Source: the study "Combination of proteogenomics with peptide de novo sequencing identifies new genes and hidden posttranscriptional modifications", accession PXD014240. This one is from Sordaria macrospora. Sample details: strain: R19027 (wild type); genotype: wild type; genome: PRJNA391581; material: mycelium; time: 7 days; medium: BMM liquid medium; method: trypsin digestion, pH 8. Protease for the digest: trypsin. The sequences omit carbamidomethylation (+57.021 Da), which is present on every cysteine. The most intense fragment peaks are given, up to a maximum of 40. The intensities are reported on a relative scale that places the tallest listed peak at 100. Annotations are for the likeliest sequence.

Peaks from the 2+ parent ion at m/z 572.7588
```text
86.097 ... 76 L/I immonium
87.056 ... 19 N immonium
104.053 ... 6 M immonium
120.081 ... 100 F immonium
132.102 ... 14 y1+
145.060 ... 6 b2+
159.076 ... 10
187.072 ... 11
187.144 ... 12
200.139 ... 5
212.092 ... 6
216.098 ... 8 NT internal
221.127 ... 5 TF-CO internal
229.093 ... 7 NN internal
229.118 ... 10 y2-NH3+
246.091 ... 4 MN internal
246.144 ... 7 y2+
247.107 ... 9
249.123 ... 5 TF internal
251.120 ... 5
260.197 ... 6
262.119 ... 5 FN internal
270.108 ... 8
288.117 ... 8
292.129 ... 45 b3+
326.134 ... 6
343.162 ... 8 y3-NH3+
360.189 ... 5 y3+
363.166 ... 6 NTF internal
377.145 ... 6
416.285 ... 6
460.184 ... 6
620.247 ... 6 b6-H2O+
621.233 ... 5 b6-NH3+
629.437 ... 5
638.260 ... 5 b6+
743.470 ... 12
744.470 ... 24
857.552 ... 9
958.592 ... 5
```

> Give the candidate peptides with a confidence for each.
{"SGFMNTFNNL": "99%"}

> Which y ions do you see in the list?
y1, y2 and y3.

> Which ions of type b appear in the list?
b2, b3 and b6.

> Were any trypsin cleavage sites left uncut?
It has none.

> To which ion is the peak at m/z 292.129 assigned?
Peak at m/z 292.129, assigned b3+: the first 3 residues (SGF), charge 1+.